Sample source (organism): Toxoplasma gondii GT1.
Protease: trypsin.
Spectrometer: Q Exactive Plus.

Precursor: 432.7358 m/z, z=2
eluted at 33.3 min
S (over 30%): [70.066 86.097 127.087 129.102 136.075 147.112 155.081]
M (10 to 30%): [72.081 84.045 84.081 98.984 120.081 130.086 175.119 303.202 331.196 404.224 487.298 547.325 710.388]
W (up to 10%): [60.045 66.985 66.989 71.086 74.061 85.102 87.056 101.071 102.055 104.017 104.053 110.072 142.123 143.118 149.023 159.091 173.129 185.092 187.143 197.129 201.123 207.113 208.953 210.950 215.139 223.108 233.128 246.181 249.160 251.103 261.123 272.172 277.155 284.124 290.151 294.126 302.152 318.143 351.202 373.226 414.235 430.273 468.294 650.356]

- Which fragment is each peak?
  147.112 -> y1, 246.181 -> y2, 303.202 -> y3, 547.325 -> y5, 710.388 -> y6, 404.224 -> y7^2, 155.081 -> b2, 318.143 -> b3, 129.102 -> y1-H2O, 130.086 -> y1-NH3, 127.087 -> a2, 290.151 -> a3, 233.128 -> internal PY-CO, 249.160 -> internal YL-CO, 261.123 -> internal PY, 277.155 -> internal YL, 302.152 -> internal LMG, 70.066 -> Imm-P, 72.081 -> Imm-V, 84.081 -> Imm-K-NH3, 86.097 -> Imm-L/I, 104.053 -> Imm-M, 136.075 -> Imm-Y

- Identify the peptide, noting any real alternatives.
  GPYLMGVK (firm, 99%)

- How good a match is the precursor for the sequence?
  The computed m/z is 432.7360; the error is therefore -0.5 ppm.

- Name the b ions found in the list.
  b2 and b3.